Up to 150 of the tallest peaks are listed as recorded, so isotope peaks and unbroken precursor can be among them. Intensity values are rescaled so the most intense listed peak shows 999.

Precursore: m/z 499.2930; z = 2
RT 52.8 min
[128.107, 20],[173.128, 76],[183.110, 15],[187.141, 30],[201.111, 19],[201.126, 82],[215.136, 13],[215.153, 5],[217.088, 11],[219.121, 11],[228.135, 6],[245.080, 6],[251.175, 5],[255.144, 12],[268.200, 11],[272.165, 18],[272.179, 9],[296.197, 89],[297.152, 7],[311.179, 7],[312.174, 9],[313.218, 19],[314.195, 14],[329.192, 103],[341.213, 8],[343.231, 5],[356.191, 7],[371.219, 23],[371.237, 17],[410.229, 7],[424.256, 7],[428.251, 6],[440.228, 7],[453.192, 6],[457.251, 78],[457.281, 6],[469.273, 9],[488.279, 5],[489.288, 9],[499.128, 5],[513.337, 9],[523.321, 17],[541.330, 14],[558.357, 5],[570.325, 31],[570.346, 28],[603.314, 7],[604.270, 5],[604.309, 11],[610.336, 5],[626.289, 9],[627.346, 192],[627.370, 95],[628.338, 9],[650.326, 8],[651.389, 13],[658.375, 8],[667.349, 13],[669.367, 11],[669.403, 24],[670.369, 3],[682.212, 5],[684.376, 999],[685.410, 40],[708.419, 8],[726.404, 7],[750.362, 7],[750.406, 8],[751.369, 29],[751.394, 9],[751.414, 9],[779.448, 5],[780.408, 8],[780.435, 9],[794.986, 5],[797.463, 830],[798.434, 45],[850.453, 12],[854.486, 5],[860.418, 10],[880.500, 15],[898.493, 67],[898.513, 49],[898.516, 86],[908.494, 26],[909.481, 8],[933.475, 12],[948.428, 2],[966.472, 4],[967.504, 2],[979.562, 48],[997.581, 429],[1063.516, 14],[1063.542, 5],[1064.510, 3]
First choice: VTIGGLQGPR, 99%
Formula: C43H76N14O13 | Theoretical neutral mass: 996.5716 Da | Error: -0.2 ppm | Protein match: Ribosomal-protein-alanine acetyltransferase (D915_007348, A0A2H1C3S5) | Location: 32-41 | Precursor neutral mass: 996.571 Da
Marked peaks: 173.128: a2 | 183.110: b2-H2O | 201.126: b2 | 228.135: int IGG | 255.144: y2-NH3 | 296.197: b3-H2O | 329.192: y3 | 356.191: int GGLQ | 428.251: b5 | 440.228: y4-NH3 | 457.251: y4 | 513.337: a6 | 523.321: b6-H2O | 541.330: b6 | 570.346: y5 | 610.336: y6-NH3 | 627.346: y6 | 651.389: b7-H2O | 667.349: y7-NH3 | 669.403: b7 | 684.376: y7 | 726.404: b8 | 780.435: y8-NH3 | 797.463: y8 | 880.500: y9-H2O | 898.513: y9 | 997.581: p

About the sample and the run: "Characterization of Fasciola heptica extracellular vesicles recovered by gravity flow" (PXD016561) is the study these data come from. The sample originates from Fasciola hepatica. Experimental condition: material: extracellular vesicles from excretory-secretory products; time: adult stage, 5 h culture; extract: gravity flow dialysis isolation. Protein digestion was performed with trypsin.